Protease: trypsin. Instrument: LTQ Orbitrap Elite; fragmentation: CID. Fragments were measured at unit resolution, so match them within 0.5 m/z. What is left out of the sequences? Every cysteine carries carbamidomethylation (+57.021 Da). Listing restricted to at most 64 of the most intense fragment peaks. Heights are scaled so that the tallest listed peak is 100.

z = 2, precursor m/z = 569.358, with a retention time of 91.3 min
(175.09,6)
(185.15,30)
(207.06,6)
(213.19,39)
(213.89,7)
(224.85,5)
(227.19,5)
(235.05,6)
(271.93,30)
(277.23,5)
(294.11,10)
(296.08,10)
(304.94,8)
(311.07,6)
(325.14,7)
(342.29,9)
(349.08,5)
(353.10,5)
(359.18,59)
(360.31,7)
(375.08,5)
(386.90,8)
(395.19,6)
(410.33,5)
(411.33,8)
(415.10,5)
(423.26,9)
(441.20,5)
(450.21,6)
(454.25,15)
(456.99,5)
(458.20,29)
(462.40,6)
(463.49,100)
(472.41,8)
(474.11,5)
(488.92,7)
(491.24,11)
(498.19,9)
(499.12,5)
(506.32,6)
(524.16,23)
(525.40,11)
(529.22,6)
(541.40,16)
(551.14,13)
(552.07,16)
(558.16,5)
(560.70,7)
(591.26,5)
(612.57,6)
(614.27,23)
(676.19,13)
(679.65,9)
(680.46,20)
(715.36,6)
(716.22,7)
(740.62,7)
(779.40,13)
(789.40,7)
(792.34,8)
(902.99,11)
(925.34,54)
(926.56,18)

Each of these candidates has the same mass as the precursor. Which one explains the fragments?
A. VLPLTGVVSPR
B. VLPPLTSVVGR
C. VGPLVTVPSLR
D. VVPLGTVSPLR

Chosen: A (VLPLTGVVSPR). Matching the b and y ions to the spectrum gives 14 for A, 5 for B, 4 for C and 3 for D.

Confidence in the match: almost certain, 99%
Interpreted peaks:
175.09 y1+
185.15 a2+
213.19 b2+
271.93 y2+
359.18 y3+
360.31 y3+ M+1
395.19 a4+
423.26 b4+
441.20 y4-NH3+
454.25 y9-H2O++
458.20 y4+
463.49 y9++
506.32 b5-H2O+
524.16 b5+
614.27 y6+
680.46 b7+
715.36 y7+
779.40 b8+
925.34 y9+